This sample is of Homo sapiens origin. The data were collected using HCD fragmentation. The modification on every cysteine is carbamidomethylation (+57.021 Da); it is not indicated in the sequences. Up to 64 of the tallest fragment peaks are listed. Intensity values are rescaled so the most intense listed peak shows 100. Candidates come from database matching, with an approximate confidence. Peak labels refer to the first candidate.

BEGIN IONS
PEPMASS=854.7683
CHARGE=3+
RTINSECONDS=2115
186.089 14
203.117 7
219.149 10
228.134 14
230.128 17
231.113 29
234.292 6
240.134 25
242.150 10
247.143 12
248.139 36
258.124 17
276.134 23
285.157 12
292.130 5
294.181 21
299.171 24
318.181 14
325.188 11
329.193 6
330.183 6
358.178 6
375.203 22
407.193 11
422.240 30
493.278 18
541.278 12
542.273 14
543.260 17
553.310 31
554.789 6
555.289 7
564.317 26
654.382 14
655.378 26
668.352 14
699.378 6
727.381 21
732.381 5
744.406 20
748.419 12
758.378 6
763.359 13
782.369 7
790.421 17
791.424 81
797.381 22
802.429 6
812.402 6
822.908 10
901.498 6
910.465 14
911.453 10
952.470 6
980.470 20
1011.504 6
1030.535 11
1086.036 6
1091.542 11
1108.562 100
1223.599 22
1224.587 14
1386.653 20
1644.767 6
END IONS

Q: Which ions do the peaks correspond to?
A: 553.310 (y(4)); 797.381 (y(6)); 910.465 (y(7)); 1011.504 (y(8)); 1108.562 (y(9)); 554.789 (y(9)++); 1223.599 (y(10)); 1386.653 (y(11)); 276.134 (b(2)); 375.203 (b(3)); 1091.542 (y(9)-NH3); 1086.036 (y(18)-NH3++); 258.124 (b(2)-H2O); 358.178 (b(3)-NH3); 542.273 (b(5)-H2O); 543.260 (b(5)-NH3); 802.429 (b(7)-H2O); 901.498 (b(8)-H2O); 248.139 (a(2)); 285.157 (internal VQG); 299.171 (internal QGI); 318.181 (internal GIF); 407.193 (internal KYD); 555.289 (y(9)++ isotope)

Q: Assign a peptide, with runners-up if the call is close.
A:
#1 QFVQGIFVEKYDPTIEDSYRK 99%

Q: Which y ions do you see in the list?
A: y4, y6, y7, y8, y9, y10 and y11.

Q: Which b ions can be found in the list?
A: b2 and b3.

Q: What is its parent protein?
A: Ras-related protein Rap-1A (RAP1A, P62834), residues 22 to 42; number of other genes with the same peptide: 1.